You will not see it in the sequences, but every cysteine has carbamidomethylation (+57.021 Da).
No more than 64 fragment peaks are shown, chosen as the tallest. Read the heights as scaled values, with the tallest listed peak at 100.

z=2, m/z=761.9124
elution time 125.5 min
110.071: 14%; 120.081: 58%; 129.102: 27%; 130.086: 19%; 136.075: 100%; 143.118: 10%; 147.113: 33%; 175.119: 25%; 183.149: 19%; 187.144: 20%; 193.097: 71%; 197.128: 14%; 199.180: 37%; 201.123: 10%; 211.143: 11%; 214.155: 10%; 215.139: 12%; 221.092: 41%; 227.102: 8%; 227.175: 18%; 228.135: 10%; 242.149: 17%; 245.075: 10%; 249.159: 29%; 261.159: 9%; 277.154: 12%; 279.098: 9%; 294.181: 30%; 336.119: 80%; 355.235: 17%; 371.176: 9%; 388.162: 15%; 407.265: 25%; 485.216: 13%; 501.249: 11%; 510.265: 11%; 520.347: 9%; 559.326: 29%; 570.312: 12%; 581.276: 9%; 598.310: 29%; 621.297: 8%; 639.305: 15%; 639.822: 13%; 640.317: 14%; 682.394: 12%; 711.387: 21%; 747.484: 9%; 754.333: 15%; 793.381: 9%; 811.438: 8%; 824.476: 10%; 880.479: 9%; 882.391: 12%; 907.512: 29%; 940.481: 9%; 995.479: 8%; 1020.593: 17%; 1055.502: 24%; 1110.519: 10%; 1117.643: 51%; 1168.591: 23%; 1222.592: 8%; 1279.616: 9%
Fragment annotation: 147.113 = y1 +K; 294.181 = y2 +F; 407.265 = y3 +L; 682.394 = y5 +FQ; 811.438 = y6 +E; 940.481 = y7 +E; 1055.502 = y8 +D; 1168.591 = y9 +L; 227.175 = b2 +LL; 355.235 = b3 +Q; 129.102 = y1-H2O; 130.086 = y1-NH3; 277.154 = y2-NH3; 1279.616 = y10-NH3; 639.822 = y10-H2O^2+; 640.317 = y10-NH3^2+; 199.180 = a2; 120.081 = Imm-F
Proposed sequence: LLQLDEEFQLFK 0.99
Mods: none
Molecular formula: C72H111N15O21
Mass error: +1.5 ppm
Explained intensity: 30%
Source protein: tRNA (cytidine(32)/guanosine(34)-2'-O)-methyltransferase (Ftsj1, Q8CBC7)
Protein positions: 29-40
Taxon: Mus musculus
Residues the ladder does not order: F8-Q9

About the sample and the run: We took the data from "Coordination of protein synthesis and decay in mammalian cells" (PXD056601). Species: Mus musculus. Enzyme used for proteolysis: trypsin. Acquired on Orbitrap Exploris 480 with HCD.